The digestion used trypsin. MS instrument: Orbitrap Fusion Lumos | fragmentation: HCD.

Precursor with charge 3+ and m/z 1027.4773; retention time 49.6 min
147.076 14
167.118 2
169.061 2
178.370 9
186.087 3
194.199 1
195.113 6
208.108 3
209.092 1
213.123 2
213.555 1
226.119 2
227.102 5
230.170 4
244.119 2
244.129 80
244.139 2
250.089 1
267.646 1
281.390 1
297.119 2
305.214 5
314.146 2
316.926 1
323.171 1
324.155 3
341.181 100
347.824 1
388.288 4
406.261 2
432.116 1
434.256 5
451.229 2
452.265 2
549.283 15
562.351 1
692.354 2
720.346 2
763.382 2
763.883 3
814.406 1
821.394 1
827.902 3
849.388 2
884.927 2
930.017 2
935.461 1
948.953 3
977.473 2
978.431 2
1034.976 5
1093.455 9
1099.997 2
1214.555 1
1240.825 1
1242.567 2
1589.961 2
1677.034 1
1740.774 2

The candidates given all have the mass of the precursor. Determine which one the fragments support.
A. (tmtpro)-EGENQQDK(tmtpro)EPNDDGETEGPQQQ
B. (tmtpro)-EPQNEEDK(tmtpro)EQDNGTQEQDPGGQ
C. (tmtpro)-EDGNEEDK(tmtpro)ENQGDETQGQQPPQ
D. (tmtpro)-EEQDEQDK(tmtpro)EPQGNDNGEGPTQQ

The answer is C, (tmtpro)-EDGNEEDK(tmtpro)ENQGDETQGQQPPQ. Series b and y, matched ions: 2 for A, 2 for B, 16 for C and 2 for D.

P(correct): 0.99
Peak identities: y1 (147.076), PP-CO internal (167.118), QG internal (186.087), PP internal (195.113), y2-H2O (226.119), y2-NH3 (227.102), y2 (244.129), cleaved tag (305.214), QGQ internal (314.146), y3-H2O (323.171), y3-NH3 (324.155), y3 (341.181), a1 (406.261), b1 (434.256), y4-H2O (451.229), b2 (549.283), K(tmtpro)E internal (562.351), a4 (692.354), b4 (720.346), b8^2 (763.382), b8^2 M+1 (763.883), a5 (821.394), b9^2 (827.902), b5 (849.388), b10^2 (884.927), b11^2 (948.953), b12^2 (977.473), b6 (978.431), b13^2 (1034.976), b7 (1093.455), b17^2 (1242.567)